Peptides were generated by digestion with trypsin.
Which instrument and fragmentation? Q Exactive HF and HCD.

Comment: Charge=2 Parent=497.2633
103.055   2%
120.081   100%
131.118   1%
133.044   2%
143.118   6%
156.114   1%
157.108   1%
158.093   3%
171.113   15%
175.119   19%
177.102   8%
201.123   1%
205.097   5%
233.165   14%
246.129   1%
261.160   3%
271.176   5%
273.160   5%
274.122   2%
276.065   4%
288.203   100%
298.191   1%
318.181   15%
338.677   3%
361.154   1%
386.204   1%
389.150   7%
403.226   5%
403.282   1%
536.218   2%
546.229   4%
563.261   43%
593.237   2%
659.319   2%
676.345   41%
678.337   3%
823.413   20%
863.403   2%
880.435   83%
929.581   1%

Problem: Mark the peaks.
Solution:
immonium F: 120.08
immonium C(cam): 133.04
a2: 143.12
y1-H2O: 157.11
y1-NH3: 158.09
b2: 171.11
y1: 175.12
int. GF-CO: 177.10
int. GF: 205.10
int. FL-CO: 233.17
int. LC[Carbamidomethyl]-CO: 246.13
int. FL: 261.16
y2-NH3: 271.18
int. LC[Carbamidomethyl]: 274.12
int. C[Carbamidomethyl]D: 276.07
y2: 288.20
b3: 318.18
y5^2+: 338.68
y3-NH3: 386.20
int. LC[Carbamidomethyl]D: 389.15
y3: 403.23
int. FLC[Carbamidomethyl]D: 536.22
y4-NH3: 546.23
y4: 563.26
y5-NH3: 659.32
y5: 676.35
y6: 823.41
y7-NH3: 863.40
y7: 880.44

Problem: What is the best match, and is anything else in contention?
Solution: {"IGFLC[Carbamidomethyl]DIR": "99%"}

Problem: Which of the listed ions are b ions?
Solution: b2 and b3.

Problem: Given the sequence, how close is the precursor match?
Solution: m/z (calc) = 497.2629; error = +0.7 ppm.